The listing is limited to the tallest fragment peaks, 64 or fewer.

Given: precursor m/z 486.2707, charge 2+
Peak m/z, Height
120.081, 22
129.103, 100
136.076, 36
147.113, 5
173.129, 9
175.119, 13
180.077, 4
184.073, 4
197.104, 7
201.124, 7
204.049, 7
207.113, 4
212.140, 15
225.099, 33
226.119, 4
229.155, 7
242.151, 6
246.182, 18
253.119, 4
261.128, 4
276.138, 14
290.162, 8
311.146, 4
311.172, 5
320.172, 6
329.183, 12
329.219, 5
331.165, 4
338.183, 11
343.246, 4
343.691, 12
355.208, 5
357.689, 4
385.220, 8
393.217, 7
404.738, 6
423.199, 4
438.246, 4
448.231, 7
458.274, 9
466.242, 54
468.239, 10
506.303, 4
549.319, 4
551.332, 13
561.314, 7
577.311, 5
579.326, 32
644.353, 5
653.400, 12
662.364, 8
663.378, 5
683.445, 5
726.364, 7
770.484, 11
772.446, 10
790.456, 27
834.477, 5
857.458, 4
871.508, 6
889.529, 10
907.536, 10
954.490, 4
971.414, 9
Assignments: a2 = 197.10, b2 = 225.10, y2-NH3 = 229.16, y2 = 246.18, int. SIQ-H2O = 311.17, b3-H2O = 320.17, int. SIQ = 329.18, y3-CH4SO = 329.22, b3 = 338.18, y3 = 393.22, a4 = 438.25, b4-H2O = 448.23, b4 = 466.24, y4 = 506.30, a5 = 551.33, b5-H2O = 561.31, b5 = 579.33, b6-CH4SO = 662.36, y6-CH4SO = 683.45, b6 = 726.36, y7-CH4SO = 770.48, b7-CH4SO = 790.46, y7 = 834.48
Call: HSIQIM(ox)KV
Probability correct: 0.99
Close rivals: none close
Mods: oxidation on M6; Molecular formula: C42H74N12O12S; Calculated monoisotopic mass: 970.5270 Da; Mass error: -0.1 ppm; Intensity explained: 41%; Bond coverage: 6 of 7; Source protein: Large ribosomal subunit protein eL20 (RPL18A, Q02543); Residues: 122-129; Measured neutral mass: 970.527 Da; Residues the ladder does not order: K7-V8

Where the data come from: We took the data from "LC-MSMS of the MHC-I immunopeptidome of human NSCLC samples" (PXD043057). Taxon: Homo sapiens. Sample details: material: lung tumor tissue; clinical group: non-small cell lung carcinoma; extract: MHC class I immunoprecipitation (W6/32), eluted peptides. Keep in mind that nobody digested this sample with a protease before measuring it. MS/MS acquired on orbitrap.